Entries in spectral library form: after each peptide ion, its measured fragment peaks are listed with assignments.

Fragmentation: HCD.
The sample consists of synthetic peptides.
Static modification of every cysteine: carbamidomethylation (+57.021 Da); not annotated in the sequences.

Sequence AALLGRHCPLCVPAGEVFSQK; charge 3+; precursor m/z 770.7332
115.087 : 47 "a2"
120.081 : 53 "immonium F"
129.102 : 70 "y1-H2O"
133.043 : 77 "immonium C(cam)"
141.102 : 57 "int(PA-CO)"
143.082 : 61 "b2"
147.113 : 69 "y1"
169.097 : 64 "int(PA)"
183.149 : 76 "int(PL-CO)"
211.144 : 102 "int(PL)"
232.111 : 47
256.166 : 199 "b3"
257.162 : 48 "y2-H2O"
258.143 : 72 "y2-NH3"
280.166 : 62
327.166 : 46
355.160 : 172 "int(PAGE)"
362.203 : 175 "y3"
371.175 : 162 "int(CPL)"
394.730 : 99
426.237 : 212
440.236 : 378 "b8^2"
443.255 : 46
454.230 : 156 "int(PAGEV)"
481.751 : 227 "y9^2"
488.761 : 129 "b9^2"
509.273 : 241 "y4"
531.305 : 310
545.303 : 363 "b10^2"
553.816 : 66
554.281 : 62
573.303 : 55
579.813 : 526
582.372 : 80 "b6"
601.298 : 107 "int(PAGEVF)"
608.343 : 118 "y5"
611.321 : 415
625.318 : 663 "b11^2"
629.348 : 123
660.855 : 132
674.853 : 182 "b12^2"
688.331 : 51
719.433 : 173 "b7"
737.382 : 45 "y6"
788.451 : 97
794.405 : 192 "y7"
816.389 : 55
834.412 : 49
851.468 : 73 "a8"
851.929 : 137 "b16^2"
865.442 : 162 "y8"
879.462 : 302 "b8"
901.463 : 51 "b17^2"
944.480 : 69 "y9-H2O"
945.471 : 54 "y9-NH3"
962.494 : 1000 "y9"
971.475 : 89 "y17^2"
1028.013 : 69 "y18^2"
1061.570 : 126 "y10"
1089.599 : 68 "b10"
1158.622 : 60
1221.598 : 96 "y11"
1320.703 : 158 "a12"
1348.700 : 85 "b12"
Assignment confidence: near certain, 99%

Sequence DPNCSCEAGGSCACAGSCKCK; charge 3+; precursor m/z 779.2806
129.102 : 74 "y1-H2O"
132.076 : 66
133.042 : 152 "immonium C(cam)"
185.091 : 197 "a2"
212.103 : 63 "int(PN)"
213.085 : 91 "b2"
248.069 : 68 "int(CS)"
275.079 : 84 "int(NC)"
307.140 : 133 "y2"
324.343 : 69
327.130 : 101 "b3"
344.155 : 92
406.082 : 60
485.699 : 146 "y8^2"
487.155 : 193 "b4"
521.212 : 82 "y9^2"
601.722 : 63
670.563 : 85
673.256 : 143 "y12^2"
682.314 : 68 "y5"
693.286 : 66
701.768 : 420 "y13^2"
702.566 : 62
708.584 : 142 "y19^3"
725.287 : 60
737.287 : 494 "y14^2"
737.778 : 265
739.323 : 260 "y6"
740.312 : 87
740.932 : 350 "y20^3"
743.273 : 73
743.595 : 79
760.790 : 74
767.595 : 106
769.786 : 272
773.275 : 148 "precursor-H2O^3"
773.605 : 463 "precursor-NH3^3"
792.795 : 61 "y15-H2O^2"
801.792 : 135
802.309 : 99
810.350 : 196 "y7"
863.265 : 74 "b7"
881.823 : 398 "y16^2"
894.473 : 70
900.506 : 61
916.313 : 63
925.343 : 1000 "y17^2"
934.300 : 61 "b8"
952.357 : 60
953.401 : 70
970.380 : 211 "y8"
996.842 : 64 "y18-NH3^2"
1005.358 : 506 "y18^2"
1010.359 : 74
1041.410 : 121 "y9"
1048.319 : 69
1062.381 : 401 "y19^2"
1300.522 : 66
1328.432 : 63
1521.427 : 63
1580.438 : 62
1678.954 : 61
1869.216 : 79
1899.749 : 72
Assignment confidence: near certain, 99%